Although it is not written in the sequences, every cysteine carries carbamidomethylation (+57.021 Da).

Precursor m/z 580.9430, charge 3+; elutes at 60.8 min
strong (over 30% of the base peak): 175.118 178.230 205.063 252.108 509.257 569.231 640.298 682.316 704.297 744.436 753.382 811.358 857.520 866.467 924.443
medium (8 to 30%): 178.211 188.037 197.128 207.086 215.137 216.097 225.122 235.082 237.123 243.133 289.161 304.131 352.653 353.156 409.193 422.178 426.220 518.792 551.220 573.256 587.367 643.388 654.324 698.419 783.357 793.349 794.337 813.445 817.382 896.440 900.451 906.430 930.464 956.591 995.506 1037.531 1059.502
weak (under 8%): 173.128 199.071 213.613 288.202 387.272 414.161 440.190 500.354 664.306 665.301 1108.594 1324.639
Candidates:
#1 HNTSELELLMM(+15.99)HNR | 98%
Cleavages seen: 12 of 13
Neutral mass: 1739.807 Da
Residues the ladder does not order: H1-N2
Ion assignments:
mz,ion
175.118,y(1)
289.161,y(2)
426.220,y(3)
213.613,y(3)^2
573.256,y(4)
704.297,y(5)
352.653,y(5)^2
817.382,y(6)
409.193,y(6)^2
930.464,y(7)
1059.502,y(8)
252.108,b(2)
353.156,b(3)
440.190,b(4)
569.231,b(5)
682.316,b(6)
811.358,b(7)
924.443,b(8)
1037.531,b(9)
509.257,y(4)-CH4SO
640.298,y(5)-CH4SO
753.382,y(6)-CH4SO
866.467,y(7)-CH4SO
995.506,y(8)-CH4SO
1108.594,y(9)-CH4SO
235.082,b(2)-NH3
422.178,b(4)-H2O
551.220,b(5)-H2O
664.306,b(6)-H2O
665.301,b(6)-NH3
793.349,b(7)-H2O
794.337,b(7)-NH3
906.430,b(8)-H2O
654.324,a(6)
783.357,a(7)
215.137,int(EL-CO)
216.097,int(NT)
225.122,int(EL-H2O)
243.133,int(EL)

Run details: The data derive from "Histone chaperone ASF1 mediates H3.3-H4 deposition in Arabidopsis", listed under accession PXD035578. The sample derives from Arabidopsis thaliana. Enzyme used for proteolysis: trypsin. Fragmentation technique: HCD.